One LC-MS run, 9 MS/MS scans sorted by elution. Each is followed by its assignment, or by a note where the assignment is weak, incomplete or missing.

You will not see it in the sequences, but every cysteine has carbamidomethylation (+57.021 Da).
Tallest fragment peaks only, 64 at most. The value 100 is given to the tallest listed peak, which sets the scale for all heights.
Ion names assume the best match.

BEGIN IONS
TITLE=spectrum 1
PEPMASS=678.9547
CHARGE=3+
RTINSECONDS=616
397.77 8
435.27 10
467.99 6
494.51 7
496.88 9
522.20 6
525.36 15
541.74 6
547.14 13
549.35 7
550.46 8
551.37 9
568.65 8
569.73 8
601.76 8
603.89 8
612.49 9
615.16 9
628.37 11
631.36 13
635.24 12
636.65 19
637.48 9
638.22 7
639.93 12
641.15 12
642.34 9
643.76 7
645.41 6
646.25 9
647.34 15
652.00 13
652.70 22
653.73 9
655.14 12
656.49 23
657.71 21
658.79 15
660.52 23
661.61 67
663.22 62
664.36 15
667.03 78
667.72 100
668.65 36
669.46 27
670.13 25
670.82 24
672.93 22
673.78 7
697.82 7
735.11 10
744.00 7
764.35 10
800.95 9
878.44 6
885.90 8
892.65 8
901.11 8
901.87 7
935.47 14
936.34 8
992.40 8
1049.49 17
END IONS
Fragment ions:
435.27 → y4
549.35 → y5
663.22 → y6
764.35 → y7
878.44 → y8
935.47 → y9
992.40 → y10
496.88 → y10^2+
1049.49 → y11
525.36 → y11^2+
568.65 → y12^2+
612.49 → y13^2+
522.20 → b11^2+
636.65 → b14^2+
744.00 → b16^2+
800.95 → b17^2+
645.41 → y6-18
547.14 → b6-17
647.34 → b7-18
541.74 → b12-18^2+
664.36 → y6 iso1
936.34 → y9 iso1
Rank 1: KM[Oxidation]SGGSTM[Oxidation]SSGGGNTNNSNSK
Confidence in the match: 0.99
Runners-up: n/a
Chemical formula: C74H127N27O36S2
Precursor error: +2.2 ppm
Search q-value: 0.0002
Neutral mass: 2033.842 Da

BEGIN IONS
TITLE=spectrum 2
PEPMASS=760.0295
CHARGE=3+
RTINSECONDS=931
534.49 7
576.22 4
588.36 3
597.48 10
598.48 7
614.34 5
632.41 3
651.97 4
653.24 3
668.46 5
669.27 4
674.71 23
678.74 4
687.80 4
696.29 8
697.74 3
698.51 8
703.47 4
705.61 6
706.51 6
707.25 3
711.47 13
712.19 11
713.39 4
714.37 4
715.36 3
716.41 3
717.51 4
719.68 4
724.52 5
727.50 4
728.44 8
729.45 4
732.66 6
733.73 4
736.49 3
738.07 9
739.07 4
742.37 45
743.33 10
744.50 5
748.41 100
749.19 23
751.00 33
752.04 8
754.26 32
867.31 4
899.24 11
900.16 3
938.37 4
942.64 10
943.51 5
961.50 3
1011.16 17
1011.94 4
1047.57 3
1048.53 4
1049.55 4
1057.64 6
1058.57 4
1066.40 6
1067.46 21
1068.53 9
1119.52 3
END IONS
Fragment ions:
614.34 → y6
1067.46 → y10
899.24 → y17^2+
942.64 → y18^2+
1011.16 → y19^2+
674.71 → y19^3+
712.19 → b13^2+
754.26 → parent-18^3+
1068.53 → y10 iso1
Rank 1: QEHSGSEEAQKPNLEGSVSHK
Confidence in the match: 0.99
Runners-up: n/a
Chemical formula: C93H148N30O37
Precursor error: +2.0 ppm
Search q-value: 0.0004
Neutral mass: 2277.067 Da

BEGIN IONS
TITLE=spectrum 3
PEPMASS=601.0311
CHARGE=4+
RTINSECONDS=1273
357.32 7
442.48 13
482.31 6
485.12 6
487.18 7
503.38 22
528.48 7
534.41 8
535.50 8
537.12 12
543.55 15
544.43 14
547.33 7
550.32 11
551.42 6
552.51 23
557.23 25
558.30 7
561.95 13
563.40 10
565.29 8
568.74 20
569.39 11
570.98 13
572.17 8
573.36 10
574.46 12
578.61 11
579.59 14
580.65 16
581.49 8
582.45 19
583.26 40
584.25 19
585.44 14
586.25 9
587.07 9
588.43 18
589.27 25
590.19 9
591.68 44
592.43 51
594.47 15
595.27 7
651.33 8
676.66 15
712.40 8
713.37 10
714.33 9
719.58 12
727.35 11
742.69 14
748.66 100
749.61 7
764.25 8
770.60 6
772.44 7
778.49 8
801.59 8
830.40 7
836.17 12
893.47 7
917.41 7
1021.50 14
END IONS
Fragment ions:
772.44 → y13^2+
543.55 → b9^2+
836.17 → b14^2+
893.47 → b15^2+
712.40 → b6-17
830.40 → a7
591.68 → b10-18^2+ or b10-17^2+
Rank 1: DELEKNENLNDDKLDEENPK
Confidence in the match: 0.90
Runners-up: n/a
Chemical formula: C98H157N27O43
Precursor error: +1.0 ppm
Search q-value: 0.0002
Neutral mass: 2400.095 Da

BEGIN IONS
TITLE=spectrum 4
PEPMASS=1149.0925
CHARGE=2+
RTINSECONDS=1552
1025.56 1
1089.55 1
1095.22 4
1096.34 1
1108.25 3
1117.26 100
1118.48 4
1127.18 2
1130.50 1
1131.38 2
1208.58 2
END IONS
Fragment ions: none
Rank 1: TRSEPLPPSATAPPPPGPM[Oxidation]QPR
Confidence in the match: 0.60
Runners-up: n/a
Neutral mass: 2296.170 Da

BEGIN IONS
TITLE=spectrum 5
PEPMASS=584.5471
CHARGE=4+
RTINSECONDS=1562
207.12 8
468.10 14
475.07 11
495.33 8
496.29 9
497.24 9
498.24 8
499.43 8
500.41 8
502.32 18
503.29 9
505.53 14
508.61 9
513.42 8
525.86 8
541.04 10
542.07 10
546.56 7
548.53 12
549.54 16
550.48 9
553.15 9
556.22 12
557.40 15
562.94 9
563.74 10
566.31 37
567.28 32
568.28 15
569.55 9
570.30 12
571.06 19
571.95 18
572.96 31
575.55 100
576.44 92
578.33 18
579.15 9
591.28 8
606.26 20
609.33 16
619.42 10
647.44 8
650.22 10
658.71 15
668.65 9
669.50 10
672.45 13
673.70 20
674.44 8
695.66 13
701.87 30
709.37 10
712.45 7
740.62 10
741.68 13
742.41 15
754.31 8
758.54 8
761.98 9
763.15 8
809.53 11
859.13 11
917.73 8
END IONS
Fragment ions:
502.32 → y5
500.41 → y10^2+
609.33 → b6
619.42 → b11^2+
917.73 → b17^2+
591.28 → b6-18
Rank 1: HLPSSSPFQQQVHSSSVNAAAR
Confidence in the match: 0.90
Runners-up: n/a
Chemical formula: C99H155N33O33
Precursor error: +5.5 ppm
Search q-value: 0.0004
Neutral mass: 2334.159 Da

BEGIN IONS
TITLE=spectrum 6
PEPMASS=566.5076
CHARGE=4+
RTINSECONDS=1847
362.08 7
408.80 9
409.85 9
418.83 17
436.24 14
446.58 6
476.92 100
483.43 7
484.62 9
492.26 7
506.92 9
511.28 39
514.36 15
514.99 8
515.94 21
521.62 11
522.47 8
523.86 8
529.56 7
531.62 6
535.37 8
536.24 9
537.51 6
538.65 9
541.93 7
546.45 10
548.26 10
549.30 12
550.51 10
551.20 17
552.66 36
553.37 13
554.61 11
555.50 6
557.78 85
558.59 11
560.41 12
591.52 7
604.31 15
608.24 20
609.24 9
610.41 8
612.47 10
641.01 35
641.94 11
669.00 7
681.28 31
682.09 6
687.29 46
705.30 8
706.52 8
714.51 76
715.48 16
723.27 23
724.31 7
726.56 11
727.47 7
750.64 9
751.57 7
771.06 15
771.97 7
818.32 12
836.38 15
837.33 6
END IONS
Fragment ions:
436.24 → y3
551.20 → y4
608.24 → y5
723.27 → y6
836.38 → y7
418.83 → y7^2+
687.29 → y18^3+
591.52 → b11^2+
641.01 → b12^2+
714.51 → b13^2+
476.92 → b13^3+
771.06 → b14^2+
552.66 → b15^3+
818.32 → y7-18
705.30 → y6-18 or b13-18^2+
609.24 → y5 iso1
724.31 → y6 iso1
837.33 → y7 iso1
Rank 1: GFPYGHLHASNVM[Oxidation]LDGDTCR
Confidence in the match: 0.99
Runners-up: n/a
Chemical formula: C96H143N29O31S2
Precursor error: +2.9 ppm
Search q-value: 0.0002
Neutral mass: 2262.001 Da

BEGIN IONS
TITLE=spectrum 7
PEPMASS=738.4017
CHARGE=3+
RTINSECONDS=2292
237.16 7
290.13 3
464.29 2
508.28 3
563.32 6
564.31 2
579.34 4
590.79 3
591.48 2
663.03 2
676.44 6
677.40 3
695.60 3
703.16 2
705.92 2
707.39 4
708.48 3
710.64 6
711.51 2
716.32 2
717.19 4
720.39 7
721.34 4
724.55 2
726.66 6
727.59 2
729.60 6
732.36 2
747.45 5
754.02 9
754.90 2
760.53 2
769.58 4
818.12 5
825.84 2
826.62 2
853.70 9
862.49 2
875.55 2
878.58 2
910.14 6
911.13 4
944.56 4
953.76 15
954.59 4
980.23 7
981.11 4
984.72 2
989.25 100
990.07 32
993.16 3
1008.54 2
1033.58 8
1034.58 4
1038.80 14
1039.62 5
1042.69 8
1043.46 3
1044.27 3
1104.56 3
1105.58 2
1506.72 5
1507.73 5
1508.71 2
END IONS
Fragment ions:
464.29 → y4
563.32 → y5
747.45 → y7
862.49 → y8
1033.58 → y10
1104.56 → y11
1506.72 → y15
754.02 → y15^2+
818.12 → y16^2+
853.70 → y17^2+
910.14 → y18^2+
953.76 → y19^2+
989.25 → y20^2+
1038.80 → y21^2+
237.16 → b2
508.28 → b5
579.34 → b6
707.39 → b7
590.79 → b12^2+
769.58 → b16^2+
875.55 → b18^2+
984.72 → b20^2+
564.31 → y5 iso1
708.48 → b7 iso1
1034.58 → y10 iso1
1105.58 → y11 iso1
1507.73 → y15 iso1
Rank 1: HVASLAKPGTFAGNDAIVAFAR
Confidence in the match: 0.99
Runners-up: n/a
Chemical formula: C100H157N29O28
Precursor error: +3.6 ppm
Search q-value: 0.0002
Neutral mass: 2212.183 Da

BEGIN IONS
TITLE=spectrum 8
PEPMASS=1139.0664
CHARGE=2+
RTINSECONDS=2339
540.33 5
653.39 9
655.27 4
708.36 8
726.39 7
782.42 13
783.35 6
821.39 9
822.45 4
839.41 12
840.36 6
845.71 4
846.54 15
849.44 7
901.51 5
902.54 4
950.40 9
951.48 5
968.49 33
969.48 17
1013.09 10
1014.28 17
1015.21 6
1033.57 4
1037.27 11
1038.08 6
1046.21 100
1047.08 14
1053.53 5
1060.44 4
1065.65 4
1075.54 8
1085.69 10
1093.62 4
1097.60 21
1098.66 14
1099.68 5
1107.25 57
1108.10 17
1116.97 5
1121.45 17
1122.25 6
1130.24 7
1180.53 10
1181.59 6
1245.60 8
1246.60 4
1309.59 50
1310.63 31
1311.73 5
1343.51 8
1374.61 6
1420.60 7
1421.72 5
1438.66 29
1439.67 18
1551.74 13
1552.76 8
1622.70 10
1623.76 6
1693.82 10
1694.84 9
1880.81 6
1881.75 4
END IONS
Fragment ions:
1097.60 → y10
1309.59 → y12
1438.66 → y13
1551.74 → y14
1622.70 → y15
1693.82 → y16
1046.21 → y19^2+
655.27 → b6
726.39 → b7
839.41 → b8
968.49 → b9
1065.65 → b10
1180.53 → b11
1880.81 → b18
540.33 → y10-18^2+
1420.60 → y13-18
708.36 → b7-18
821.39 → b8-18
950.40 → b9-18
1130.24 → parent-18^2+
822.45 → b8-18 iso1
840.36 → b8 iso1
951.48 → b9-18 iso1
969.48 → b9 iso1
1098.66 → y10 iso1
1181.59 → b11 iso1
1310.63 → y12 iso1
1439.67 → y13 iso1
1552.76 → y14 iso1
1623.76 → y15 iso1
1694.84 → y16 iso1
1881.75 → b18 iso1
Rank 1: SVPHYAAIEPDGNGLM[Oxidation]IVSYK
Confidence in the match: 0.90
Runners-up: n/a
Chemical formula: C102H157N25O32S
Precursor error: +1.5 ppm
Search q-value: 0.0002
Neutral mass: 2276.118 Da

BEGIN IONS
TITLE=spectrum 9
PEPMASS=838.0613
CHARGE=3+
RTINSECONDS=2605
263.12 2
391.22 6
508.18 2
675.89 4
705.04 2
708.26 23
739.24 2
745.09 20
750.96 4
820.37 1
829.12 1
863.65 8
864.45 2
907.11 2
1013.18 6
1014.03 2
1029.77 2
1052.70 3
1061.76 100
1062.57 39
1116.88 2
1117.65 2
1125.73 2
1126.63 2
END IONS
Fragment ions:
863.65 → y14^2+
907.11 → y15^2+
1013.18 → y17^2+
675.89 → y17^3+
1061.76 → y18^2+
708.26 → y18^3+
750.96 → y19^3+
263.12 → b2
391.22 → b3
1052.70 → y18-18^2+
745.09 → y19-18^3+ or y19-17^3+
Rank 1: VYQPPDSPGYFDGHVWPM[Oxidation]YLK
Confidence in the match: 0.85
Runners-up: n/a
Chemical formula: C120H162N26O32S
Precursor error: +2.0 ppm
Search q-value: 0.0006
Neutral mass: 2511.162 Da

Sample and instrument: Synthetic tryptic peptides representing human proteins were made in pools of about 1,000 peptides and measured by LC-MS/MS. Runs differ by peptide pool and by fragmentation method (HCD, CID, ETD, EThCD), to build a spectral library for deep-learning spectrum prediction. Sample details: run type: standard; material: synthetic tryptic peptide pool. Instrument: Orbitrap Fusion ETD, CID. MS2 resolution: low (0.5 m/z tolerance). The sample consists of synthetic peptides.